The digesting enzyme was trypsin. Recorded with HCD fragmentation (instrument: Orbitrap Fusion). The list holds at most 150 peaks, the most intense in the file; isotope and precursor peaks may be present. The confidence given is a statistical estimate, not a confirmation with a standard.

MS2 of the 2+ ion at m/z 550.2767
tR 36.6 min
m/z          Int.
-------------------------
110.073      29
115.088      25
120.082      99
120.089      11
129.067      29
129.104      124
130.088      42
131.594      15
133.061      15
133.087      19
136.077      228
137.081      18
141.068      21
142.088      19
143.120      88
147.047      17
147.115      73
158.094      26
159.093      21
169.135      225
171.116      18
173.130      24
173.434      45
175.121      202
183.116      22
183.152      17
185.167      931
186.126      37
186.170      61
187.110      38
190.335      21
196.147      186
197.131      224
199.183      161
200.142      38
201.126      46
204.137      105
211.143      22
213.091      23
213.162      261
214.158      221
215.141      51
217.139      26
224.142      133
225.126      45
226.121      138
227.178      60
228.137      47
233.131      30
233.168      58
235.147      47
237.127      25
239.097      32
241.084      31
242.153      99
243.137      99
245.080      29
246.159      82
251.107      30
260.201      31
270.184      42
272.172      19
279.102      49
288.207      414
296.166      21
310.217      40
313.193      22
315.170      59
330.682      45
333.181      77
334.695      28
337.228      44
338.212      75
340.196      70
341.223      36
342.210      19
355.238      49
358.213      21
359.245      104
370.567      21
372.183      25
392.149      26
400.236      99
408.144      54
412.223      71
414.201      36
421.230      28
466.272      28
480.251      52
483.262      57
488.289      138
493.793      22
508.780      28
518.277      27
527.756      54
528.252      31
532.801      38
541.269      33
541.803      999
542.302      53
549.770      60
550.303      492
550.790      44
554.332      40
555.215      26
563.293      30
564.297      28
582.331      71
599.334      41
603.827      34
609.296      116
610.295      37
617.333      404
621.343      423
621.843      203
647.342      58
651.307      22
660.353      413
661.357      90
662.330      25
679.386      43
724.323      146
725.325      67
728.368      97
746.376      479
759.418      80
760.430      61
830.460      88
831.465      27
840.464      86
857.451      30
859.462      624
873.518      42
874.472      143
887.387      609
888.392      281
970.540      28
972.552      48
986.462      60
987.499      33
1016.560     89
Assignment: LVYDEFEGK - almost certain
Modified residues: none | Chemical formula: C51H74N10O17 | Monoisotopic mass: 1098.5233 Da | Precursor mass error: +14.1 ppm | Explained intensity: 26% | Backbone bonds with an ion: 8 of 8 | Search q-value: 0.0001 | Neutral mass: 1098.539 Da
Assigned peaks: [(147.115, "y1 +K"), (204.137, "y2 +G"), (333.181, "y3 +E"), (480.251, "y4 +F"), (609.296, "y5 +E"), (724.323, "y6 +D"), (887.387, "y7 +Y"), (986.462, "y8 +V"), (213.162, "b2 +LV"), (129.104, "y1-H2O"), (130.088, "y1-NH3"), (186.126, "y2-H2O"), (187.110, "y2-NH3"), (315.170, "y3-H2O"), (358.213, "b3-H2O"), (185.167, "a2"), (541.269, "parent-H2O++"), (392.149, "DEF internal"), (408.144, "YDE internal"), (555.215, "YDEF internal"), (120.082, "immonium F"), (136.077, "immonium Y"), (137.081, "immonium Y M+1"), (186.170, "a2 M+1"), (610.295, "y5 M+1"), (725.325, "y6 M+1"), (888.392, "y7 M+1")]
Likely co-fragmented peptide: QLLEEELAR (2+, m/z 550.81): y1 175.121, b2 242.153, y2 246.159, b3 355.238, y3 359.245, y4 488.289, y5 617.333, y6 746.376, y7 859.462, y8 972.552